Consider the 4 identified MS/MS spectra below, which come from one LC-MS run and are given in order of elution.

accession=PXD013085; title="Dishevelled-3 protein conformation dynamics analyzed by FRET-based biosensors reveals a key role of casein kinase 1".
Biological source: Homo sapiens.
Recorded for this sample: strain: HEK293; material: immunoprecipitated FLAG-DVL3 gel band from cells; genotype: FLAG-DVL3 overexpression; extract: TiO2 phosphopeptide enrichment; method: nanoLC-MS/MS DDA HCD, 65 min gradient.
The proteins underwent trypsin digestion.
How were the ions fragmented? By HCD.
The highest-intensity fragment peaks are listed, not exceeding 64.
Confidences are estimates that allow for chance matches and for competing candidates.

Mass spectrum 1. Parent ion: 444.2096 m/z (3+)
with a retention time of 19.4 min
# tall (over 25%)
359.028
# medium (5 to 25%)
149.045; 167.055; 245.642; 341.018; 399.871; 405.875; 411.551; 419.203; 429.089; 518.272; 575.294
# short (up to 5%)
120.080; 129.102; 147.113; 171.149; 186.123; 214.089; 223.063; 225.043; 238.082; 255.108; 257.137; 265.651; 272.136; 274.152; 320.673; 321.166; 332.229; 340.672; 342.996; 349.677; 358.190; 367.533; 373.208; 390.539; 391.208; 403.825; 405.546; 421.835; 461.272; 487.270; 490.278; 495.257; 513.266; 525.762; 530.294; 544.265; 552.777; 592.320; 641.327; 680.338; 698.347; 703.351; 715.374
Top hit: DRFVGQS[+79.9663]EGKK (firm)
Chemical formula: C53H88N17O21P | Mass error: -0.6 ppm | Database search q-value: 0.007
Ion assignments:
419.203: b3
411.551: p-H3PO4³⁺
518.272: b4
575.294: b5
129.102: y1-H2O
272.136: b2
715.374: y7-H3PO4
332.229: y3
530.294: y5-H3PO4
358.190: y7-H3PO4²⁺
147.113: y1
490.278: a4
391.208: a3
255.108: b2-NH3
461.272: y4
703.351: b6
120.080: Imm-F
265.651: y5-H3PO4²⁺

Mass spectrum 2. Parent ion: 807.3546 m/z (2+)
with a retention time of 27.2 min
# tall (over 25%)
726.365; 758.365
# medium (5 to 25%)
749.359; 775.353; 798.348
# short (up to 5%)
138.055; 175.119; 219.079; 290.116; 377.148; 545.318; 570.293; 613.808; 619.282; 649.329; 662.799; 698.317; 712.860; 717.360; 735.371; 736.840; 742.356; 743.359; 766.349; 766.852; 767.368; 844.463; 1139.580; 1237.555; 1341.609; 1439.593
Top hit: AM[+15.9949]ASPES[+79.9663]GLEVRDR (good)
Chemical formula: C61H105N20O27PS | Mass error: +1.9 ppm | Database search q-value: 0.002
Ion assignments:
758.365: p-H3PO4²⁺
775.353: p-CH4SO²⁺
798.348: p-H2O²⁺
570.293: y10-H3PO4²⁺
175.119: y1
619.282: y10²⁺
545.318: y4
844.463: y7
613.808: y11-H3PO4²⁺
649.329: y12-H3PO4²⁺
377.148: b4
219.079: b2
1139.580: y10-H3PO4
662.799: y11²⁺
1341.609: b13-H3PO4
290.116: b3
698.317: y12²⁺
1237.555: y10
1439.593: b13

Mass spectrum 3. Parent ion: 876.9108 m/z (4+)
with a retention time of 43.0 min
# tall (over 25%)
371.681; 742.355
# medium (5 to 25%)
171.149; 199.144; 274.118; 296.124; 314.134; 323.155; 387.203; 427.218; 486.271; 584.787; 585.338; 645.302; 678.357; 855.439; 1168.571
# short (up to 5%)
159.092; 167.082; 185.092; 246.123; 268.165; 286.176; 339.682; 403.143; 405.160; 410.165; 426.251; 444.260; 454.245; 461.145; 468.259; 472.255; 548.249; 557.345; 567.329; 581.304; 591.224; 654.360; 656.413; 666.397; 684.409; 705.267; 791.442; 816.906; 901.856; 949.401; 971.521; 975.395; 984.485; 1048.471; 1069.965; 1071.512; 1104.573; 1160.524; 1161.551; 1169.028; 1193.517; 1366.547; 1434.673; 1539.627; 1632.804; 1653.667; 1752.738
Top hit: VVSWLVSAEGSHPDPAPFC[+57.0215]ADNPSELPPPM[+15.9949]ER (good)
Chemical formula: C154H230N40O50S2 | Mass error: +0.4 ppm | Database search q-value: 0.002
Ion assignments:
742.355: y6
371.681: y6²⁺
678.357: y6-CH4SO
171.149: a2
645.302: y5
199.144: b2
585.338: b5
855.439: y7
486.271: internal-VSWL
296.124: internal-PSE-H2O
314.134: internal-PSE
1168.571: y10
427.218: internal-PSEL
274.118: internal-SW
387.203: internal-SWL
584.787: y10²⁺
323.155: y5²⁺
286.176: b3
984.485: y8
548.249: y4
567.329: b5-H2O
705.267: internal-PFC[+57.0215]ADN
684.409: b6
454.245: b4-H2O
591.224: internal-PFC[+57.0215]AD
1632.804: b16
472.255: b4
159.092: Imm-W
1071.512: y9
444.260: a4
339.682: y6-CH4SO²⁺
167.082: internal-PS-H2O
557.345: a5
816.906: b16²⁺
246.123: internal-SW-CO
581.304: y5-CH4SO
185.092: internal-PS
1104.573: y10-CH4SO
405.160: internal-PFC[+57.0215]
791.442: y7-CH4SO
666.397: b6-H2O
461.145: internal-C[+57.0215]ADN
268.165: b3-H2O
971.521: b9
1160.524: b22-NH3²⁺
656.413: a6
1169.028: b22²⁺
1069.965: y19-NH3²⁺

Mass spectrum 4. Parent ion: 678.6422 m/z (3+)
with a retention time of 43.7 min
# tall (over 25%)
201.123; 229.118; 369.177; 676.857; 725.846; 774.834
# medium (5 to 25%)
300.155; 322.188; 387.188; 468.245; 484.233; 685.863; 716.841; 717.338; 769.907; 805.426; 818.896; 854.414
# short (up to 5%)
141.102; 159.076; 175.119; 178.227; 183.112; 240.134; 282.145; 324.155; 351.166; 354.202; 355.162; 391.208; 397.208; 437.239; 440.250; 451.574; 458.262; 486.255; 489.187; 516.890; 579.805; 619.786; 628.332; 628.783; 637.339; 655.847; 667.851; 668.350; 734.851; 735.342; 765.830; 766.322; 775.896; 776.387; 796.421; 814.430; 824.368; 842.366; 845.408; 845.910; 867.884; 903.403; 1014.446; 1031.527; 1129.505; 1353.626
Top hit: DLASVPPELTAS[+79.9663]RQS[+79.9663]FR (good); else DLASVPPELT[+79.9663]ASRQS[+79.9663]FR (speculative)
Chemical formula: C81H134N24O33P2 | Mass error: +1.3 ppm | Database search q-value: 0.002
Ion assignments, assuming the first:
725.846: y12-H3PO4²⁺
201.123: a2
229.118: b2
774.834: y12²⁺
369.177: b4-H2O
300.155: b3
854.414: y15-H3PO4²⁺
468.245: b5-H2O
818.896: y14-H3PO4²⁺
387.188: b4
322.188: y2
903.403: y15²⁺
175.119: y1
824.368: y13²⁺
766.322: y12-NH3²⁺
867.884: y14²⁺
765.830: y12-H2O²⁺
324.155: internal-PPE
282.145: b3-H2O
458.262: a5
159.076: internal-AS
1014.446: y8-H3PO4
486.255: b5
489.187: y3
437.239: internal-PPEL
1353.626: y11-H3PO4
842.366: y6-H3PO4
391.208: y3-H3PO4